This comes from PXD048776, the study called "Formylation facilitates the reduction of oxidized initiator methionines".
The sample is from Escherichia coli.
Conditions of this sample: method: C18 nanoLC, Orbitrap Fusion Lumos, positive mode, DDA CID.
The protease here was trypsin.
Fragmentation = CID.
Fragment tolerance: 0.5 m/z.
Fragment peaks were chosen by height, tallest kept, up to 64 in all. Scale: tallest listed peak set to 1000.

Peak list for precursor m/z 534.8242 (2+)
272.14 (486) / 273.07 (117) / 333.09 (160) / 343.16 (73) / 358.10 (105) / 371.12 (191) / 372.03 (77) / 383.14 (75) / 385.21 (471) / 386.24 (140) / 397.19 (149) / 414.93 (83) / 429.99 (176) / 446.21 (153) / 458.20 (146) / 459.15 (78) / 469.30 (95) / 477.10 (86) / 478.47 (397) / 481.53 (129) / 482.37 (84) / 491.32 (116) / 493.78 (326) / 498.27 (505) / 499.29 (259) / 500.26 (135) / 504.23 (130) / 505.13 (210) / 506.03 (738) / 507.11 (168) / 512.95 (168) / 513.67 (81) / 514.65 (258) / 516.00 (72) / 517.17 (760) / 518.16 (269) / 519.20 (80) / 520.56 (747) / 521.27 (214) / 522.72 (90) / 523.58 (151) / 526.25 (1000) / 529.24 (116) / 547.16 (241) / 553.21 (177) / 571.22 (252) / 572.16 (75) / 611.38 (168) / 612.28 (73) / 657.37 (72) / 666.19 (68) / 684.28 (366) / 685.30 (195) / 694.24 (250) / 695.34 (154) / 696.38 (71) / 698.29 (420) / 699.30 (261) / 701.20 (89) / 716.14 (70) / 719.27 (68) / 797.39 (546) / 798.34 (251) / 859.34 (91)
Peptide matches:
  GVDVSIILPR: 0.99
Calculated monoisotopic mass: 1067.6339 Da; Mass error: -0.0 ppm; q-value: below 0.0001; Neutral mass: 1067.634 Da
Labelled peaks: 272.14 y2+, 385.21 y3+, 498.27 y4+, 611.38 y5+, 698.29 y6+, 371.12 b4+, 458.20 b5+, 571.22 b6+, 684.28 b7+, 553.21 b6-H2O+, 666.19 b7-H2O+, 343.16 a4+, 797.39 y7+ or b8+, 386.24 y3+ isotope, 572.16 b6+ isotope, 612.28 y5+ isotope, 685.30 b7+ isotope